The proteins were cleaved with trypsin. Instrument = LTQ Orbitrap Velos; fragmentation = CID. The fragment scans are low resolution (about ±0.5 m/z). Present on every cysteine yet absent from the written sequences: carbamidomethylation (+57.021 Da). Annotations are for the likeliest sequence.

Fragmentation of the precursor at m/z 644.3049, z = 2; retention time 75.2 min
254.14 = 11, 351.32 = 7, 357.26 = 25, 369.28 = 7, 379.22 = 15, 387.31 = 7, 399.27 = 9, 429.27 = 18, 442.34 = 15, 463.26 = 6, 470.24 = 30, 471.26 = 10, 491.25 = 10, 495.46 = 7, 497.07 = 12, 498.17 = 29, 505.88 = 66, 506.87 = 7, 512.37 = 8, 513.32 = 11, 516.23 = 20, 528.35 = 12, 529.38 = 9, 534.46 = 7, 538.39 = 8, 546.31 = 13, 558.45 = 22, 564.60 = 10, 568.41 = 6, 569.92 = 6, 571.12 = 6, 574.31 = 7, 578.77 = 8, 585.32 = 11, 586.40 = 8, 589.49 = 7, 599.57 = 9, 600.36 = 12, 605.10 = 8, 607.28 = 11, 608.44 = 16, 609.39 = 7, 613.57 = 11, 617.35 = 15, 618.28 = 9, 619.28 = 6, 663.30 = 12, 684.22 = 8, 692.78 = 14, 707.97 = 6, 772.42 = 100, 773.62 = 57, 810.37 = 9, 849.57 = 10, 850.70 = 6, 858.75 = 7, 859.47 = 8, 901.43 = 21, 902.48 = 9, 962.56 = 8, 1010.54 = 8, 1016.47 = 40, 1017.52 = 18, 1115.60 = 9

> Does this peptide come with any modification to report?
No, there is none to report.

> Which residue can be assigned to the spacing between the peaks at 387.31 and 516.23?
Observed 128.92, residue mass 129.04, matched to glutamate (E).

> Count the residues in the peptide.
11 amino acid residues.

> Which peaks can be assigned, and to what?
- y(3), 429.27
- y(4), 528.35
- y(6), 772.42
- y(7), 901.43
- y(8), 1016.47
- y(9), 1115.60
- y(9)^2+, 558.45
- b(4), 387.31
- b(5), 516.23
- b(6), 663.30
- b(8), 859.47
- b(3)-18, 254.14
- b(4)-18, 369.28
- b(5)-18, 498.17
- y(7) isotope, 902.48
- y(8) isotope, 1017.52

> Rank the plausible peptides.
ATVDEFPVCIH
Assignment confidence: confident

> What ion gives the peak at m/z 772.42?
The ion observed at m/z 772.42 is y(6). It represents the last 6 residues (FPVCIH), charge 1+.

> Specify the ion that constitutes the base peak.
Ion y(6) is the peak at m/z 772.42: the last 6 residues (FPVCIH), charge 1+.

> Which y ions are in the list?
y3, y4, y6, y7, y8 and y9.

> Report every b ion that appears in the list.
b4, b5, b6 and b8.